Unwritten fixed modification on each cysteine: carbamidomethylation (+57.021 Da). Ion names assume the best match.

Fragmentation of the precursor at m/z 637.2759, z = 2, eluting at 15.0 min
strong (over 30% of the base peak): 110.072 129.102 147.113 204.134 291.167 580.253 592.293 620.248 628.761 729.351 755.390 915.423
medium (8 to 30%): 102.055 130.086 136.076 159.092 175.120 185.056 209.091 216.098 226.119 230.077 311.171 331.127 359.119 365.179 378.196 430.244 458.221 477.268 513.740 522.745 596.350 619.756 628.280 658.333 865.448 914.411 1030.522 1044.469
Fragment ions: y1 +K at 147.11; y2 +G at 204.13; y3 +S at 291.17; y5 +SV at 477.27; y6 +D at 592.29; y7 +H at 729.35; y7^2 at 365.18; y8 +W at 915.42; y8^2 at 458.22; y9 +E at 1044.47; y9^2 at 522.75; y10^2 +N(+0.98) at 580.25; b2 +NN(+0.98) at 230.08; b3 +E at 359.12; y1-18 at 129.10; y1-17 at 130.09; y9-18^2 at 513.74; a3 at 331.13; prec-17^2 at 628.76; immonium E at 102.06; immonium H at 110.07; immonium W at 159.09
Best match: NN(+0.98)EWHDSVSGK, 85%; N(+0.98)NEWHDSVSGK, 15%
The site of the modification is ambiguous.
Modified residues: deamidation on N2 | Backbone bonds with an ion: 9 of 10 | Protein: Aldehyde dehydrogenase 1A1 (ALDH1A1, P00352) | Residues: 26-36 | Organism: Homo sapiens | Neutral mass: 1272.537 Da

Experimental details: Material from Homo sapiens was analysed. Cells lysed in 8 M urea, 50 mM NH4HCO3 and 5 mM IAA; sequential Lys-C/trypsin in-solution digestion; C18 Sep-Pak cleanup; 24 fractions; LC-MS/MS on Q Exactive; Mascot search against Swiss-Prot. Experimental condition: run type: fraction series; strain: Hep3B; material: cells; health: hepatocellular carcinoma; method: Q Exactive, data-dependent LC-MS/MS; fraction: fraction 16. The fragments were produced by HCD.